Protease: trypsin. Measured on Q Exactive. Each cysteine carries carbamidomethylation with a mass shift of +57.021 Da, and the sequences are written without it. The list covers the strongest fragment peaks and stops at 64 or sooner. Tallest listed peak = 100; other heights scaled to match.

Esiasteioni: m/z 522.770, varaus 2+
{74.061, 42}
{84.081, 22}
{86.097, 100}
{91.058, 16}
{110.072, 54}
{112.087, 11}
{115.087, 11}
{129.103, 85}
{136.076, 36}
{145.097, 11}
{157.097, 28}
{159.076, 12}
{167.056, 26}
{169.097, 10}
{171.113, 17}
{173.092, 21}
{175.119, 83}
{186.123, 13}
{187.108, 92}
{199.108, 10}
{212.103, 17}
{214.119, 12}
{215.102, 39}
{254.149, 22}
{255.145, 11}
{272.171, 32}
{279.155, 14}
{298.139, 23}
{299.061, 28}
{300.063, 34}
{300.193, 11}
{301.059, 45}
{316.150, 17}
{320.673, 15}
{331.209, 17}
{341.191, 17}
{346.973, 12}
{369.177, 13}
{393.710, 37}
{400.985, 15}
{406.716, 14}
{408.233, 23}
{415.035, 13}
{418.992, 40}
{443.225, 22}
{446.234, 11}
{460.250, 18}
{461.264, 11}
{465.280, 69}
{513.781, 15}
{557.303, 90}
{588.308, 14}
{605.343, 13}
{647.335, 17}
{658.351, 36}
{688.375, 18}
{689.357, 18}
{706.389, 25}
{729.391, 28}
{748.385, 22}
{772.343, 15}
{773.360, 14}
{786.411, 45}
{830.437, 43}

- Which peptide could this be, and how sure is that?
  DVTATPSTPR (99%)

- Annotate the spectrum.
  y1+ 175.119
y2+ 272.171
y4+ 460.250
y5+ 557.303
y5++ 279.155
y6+ 658.351
y7+ 729.391
y8+ 830.437
b2+ 215.102
b3+ 316.150
b8+ 773.360
y2-NH3+ 255.145
y4-NH3+ 443.225
y6-H2O++ 320.673
y8-H2O++ 406.716
b3-H2O+ 298.139
b4-H2O+ 369.177
a2+ 187.108
Imm-T 74.061
Imm-R-NH3 112.087

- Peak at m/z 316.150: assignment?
  Assignment for m/z 316.150: b3+, i.e. the first 3 residues (DVT), charge 1+.

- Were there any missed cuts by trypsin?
  Count: 0.